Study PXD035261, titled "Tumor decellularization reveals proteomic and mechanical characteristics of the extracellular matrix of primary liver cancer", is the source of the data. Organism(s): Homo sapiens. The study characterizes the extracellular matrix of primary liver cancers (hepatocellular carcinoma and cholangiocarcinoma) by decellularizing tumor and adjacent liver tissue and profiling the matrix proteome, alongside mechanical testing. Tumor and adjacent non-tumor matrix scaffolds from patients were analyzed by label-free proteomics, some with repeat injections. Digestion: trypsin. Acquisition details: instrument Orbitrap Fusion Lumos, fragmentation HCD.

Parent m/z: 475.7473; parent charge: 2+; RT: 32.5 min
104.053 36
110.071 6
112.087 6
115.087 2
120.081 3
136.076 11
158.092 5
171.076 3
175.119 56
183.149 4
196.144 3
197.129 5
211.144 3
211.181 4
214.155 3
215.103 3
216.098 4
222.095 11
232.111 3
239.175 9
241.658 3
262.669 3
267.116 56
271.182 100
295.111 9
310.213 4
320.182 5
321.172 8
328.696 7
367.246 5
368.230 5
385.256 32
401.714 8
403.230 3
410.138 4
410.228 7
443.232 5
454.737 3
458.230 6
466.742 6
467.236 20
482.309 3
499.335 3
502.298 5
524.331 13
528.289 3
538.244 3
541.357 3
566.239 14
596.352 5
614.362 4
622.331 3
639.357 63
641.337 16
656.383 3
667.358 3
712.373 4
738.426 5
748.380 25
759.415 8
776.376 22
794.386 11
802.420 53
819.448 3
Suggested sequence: FM(+15.99)DRPIR [50%]; FM(+15.99)RDPIR [25%]
Two adjacent residues could be the other way round.
Measured neutral mass: 949.480 Da
Labelled peaks (first sequence): 104.053: M immonium | 112.087: R-NH3 immonium | 120.081: F immonium | 158.092: y1-NH3 | 175.119: y1 | 183.149: int. PI-CO | 211.144: int. PI | 262.669: y4-NH3++ | 267.116: a2 | 271.182: y4++ | 295.111: b2 | 320.182: y5-NH3++ | 328.696: y5++ | 367.246: y3-H2O | 368.230: y3-NH3 | 385.256: y3 | 410.138: b3 | 466.742: precursor-H2O++ | 467.236: precursor-NH3++ | 524.331: y4-NH3 | 538.244: a4 | 541.357: y4 | 566.239: b4 | 639.357: y5-NH3 | 656.383: y5 | 712.373: b6-CH4SO | 748.380: a6 | 776.376: b6